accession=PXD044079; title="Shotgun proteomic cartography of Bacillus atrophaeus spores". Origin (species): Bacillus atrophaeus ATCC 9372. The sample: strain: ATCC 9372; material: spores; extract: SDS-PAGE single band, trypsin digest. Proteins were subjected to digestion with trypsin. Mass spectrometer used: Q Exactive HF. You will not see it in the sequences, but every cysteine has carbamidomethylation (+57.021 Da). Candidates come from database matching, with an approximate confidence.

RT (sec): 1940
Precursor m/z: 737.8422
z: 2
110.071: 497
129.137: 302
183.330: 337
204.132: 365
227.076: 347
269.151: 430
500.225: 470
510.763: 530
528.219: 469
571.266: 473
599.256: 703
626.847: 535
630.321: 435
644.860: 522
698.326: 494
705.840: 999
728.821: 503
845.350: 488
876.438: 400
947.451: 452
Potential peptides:
#1 GGEFHAVM[+15.9949]GPNGTGK [probable]
Modified residues: oxidation on M8; Calculated monoisotopic mass: 1473.6671 Da; Matched intensity: 64%; Bond coverage: 6 of 14; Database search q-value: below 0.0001; Source protein: YurY (BATR1942_14270, A0ABN3ZCF9); Position in protein: 30-44; Organism: Bacillus atrophaeus; Observed mass: 1473.670 Da; Stretches of unproven order: G1-H5, G9-P10, N11-T13, G14-K15
Fragment ions: 110.071 H immonium | 204.132 y(2) | 500.225 b(10)++ | 528.219 b(5) | 599.256 b(6) | 630.321 y(7) | 698.326 b(7) | 705.840 p-CH4SO++ | 728.821 p-H2O++ | 845.350 b(8) | 876.438 y(9) | 947.451 y(10)